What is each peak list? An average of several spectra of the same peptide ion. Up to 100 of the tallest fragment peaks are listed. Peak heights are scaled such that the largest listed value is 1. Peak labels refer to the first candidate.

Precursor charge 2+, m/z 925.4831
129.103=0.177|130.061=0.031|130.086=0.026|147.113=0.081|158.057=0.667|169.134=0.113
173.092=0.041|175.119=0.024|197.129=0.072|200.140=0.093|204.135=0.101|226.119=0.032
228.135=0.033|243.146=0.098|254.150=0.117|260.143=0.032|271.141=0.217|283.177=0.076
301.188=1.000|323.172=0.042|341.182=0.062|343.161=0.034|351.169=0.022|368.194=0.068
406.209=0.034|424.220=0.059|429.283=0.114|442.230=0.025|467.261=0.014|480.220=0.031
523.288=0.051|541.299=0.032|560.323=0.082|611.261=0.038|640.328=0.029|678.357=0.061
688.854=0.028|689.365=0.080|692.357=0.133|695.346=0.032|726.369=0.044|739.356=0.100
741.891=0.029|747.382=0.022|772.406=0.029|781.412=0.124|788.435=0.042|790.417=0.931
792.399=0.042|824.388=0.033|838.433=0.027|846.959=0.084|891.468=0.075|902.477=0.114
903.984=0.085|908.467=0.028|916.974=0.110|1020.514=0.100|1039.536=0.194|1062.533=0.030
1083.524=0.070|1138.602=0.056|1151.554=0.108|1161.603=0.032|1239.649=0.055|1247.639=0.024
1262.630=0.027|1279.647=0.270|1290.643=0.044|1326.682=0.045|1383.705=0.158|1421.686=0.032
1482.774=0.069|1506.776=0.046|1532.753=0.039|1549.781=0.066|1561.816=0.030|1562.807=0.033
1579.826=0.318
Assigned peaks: 147.113 = y(1) | 204.135 = y(2) | 301.188 = y(3) | 429.283 = y(4) | 560.323 = y(5) | 689.365 = y(6) | 788.435 = y(7) | 902.477 = y(8) | 1039.536 = y(9) | 1138.602 = y(10) | 1239.649 = y(11) | 1326.682 = y(12) | 1383.705 = y(13) | 692.357 = y(13)++ | 1482.774 = y(14) | 741.891 = y(14)++ | 1579.826 = y(15) | 790.417 = y(15)++ | 846.959 = y(16)++ | 158.057 = b(1) | 271.141 = b(2) | 368.194 = b(3) | 467.261 = b(4) | 1062.533 = b(10) | 1161.603 = b(11) | 1290.643 = b(12) | 1421.686 = b(13) | 1549.781 = b(14) | 129.103 = y(1)-H2O | 130.086 = y(1)-NH3 | 283.177 = y(3)-H2O | 1561.816 = y(15)-H2O | 1562.807 = y(15)-NH3 | 781.412 = y(15)-H2O++ | 351.169 = b(3)-NH3 | 1532.753 = b(14)-NH3 | 130.061 = a(1) | 243.146 = a(2) | 916.974 = precursor-NH3++ | 169.134 = int PV-CO | 197.129 = int PV | 254.150 = int PVG | 260.143 = int MK | 341.182 = int PVGS | 343.161 = int NVE | 442.230 = int PVGST | 480.220 = int HNVE | 541.299 = int PVGSTV
First choice: [Carbamyl]-NIPVGSTVHNVEMKPGK (99%)
Modified residues: carbamylation on the N-terminus
Elemental formula: C79H132N24O25S
Intensity explained: 78%
Bonds covered: 16 of 16
Protein: Large ribosomal subunit protein uL2 (rplB, P60422)
Species: Escherichia coli
Order not fixed by the main ion series: none

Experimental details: Sample species: Escherichia coli. The method of fragmentation was HCD.